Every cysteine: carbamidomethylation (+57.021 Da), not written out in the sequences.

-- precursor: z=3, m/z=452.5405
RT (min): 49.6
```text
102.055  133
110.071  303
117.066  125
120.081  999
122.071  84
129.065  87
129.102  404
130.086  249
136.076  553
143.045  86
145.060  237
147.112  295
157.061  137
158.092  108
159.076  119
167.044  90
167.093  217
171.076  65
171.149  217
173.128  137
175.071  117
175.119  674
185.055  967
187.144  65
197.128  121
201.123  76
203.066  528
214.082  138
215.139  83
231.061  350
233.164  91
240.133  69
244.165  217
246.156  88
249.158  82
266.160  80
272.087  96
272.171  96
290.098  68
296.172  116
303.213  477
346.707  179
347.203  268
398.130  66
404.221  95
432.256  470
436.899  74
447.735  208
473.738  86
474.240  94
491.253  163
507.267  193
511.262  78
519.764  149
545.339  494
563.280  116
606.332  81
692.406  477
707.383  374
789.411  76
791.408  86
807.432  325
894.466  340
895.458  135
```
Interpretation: DDSGSSDFIEKR
Match confidence: confident, 99%
Molecular formula: C55H86N16O24; Share of listed intensity explained: 50%; Bonds covered: 10 of 11; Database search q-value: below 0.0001; Neutral mass: 1354.600 Da; Order not fixed by the main ion series: none
Ion assignments: imm E 102.06, internal SG-CO 117.07, imm F 120.08, internal SG 145.06, internal SS-H2O 157.06, y1-NH3 158.09, internal SS 175.07, y1 175.12, a2 203.07, b2 231.06, a3 290.10, y2 303.21, y5(2+) 346.71, y6(2+) 404.22, y3 432.26, y7(2+) 447.74, y8(2+) 491.25, y9(2+) 519.76, y4 545.34, y10(2+) 563.28, y5 692.41, y6 807.43, y7 894.47

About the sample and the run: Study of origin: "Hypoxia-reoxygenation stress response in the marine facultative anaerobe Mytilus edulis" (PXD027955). The biological material was derived from Mytilus edulis. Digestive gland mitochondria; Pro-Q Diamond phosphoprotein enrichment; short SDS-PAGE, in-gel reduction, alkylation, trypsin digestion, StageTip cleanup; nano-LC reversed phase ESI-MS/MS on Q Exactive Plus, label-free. Sample details: material: digestive gland mitochondria; extract: phosphoprotein enrichment; treatment: normoxic control. Protein digestion was performed with trypsin.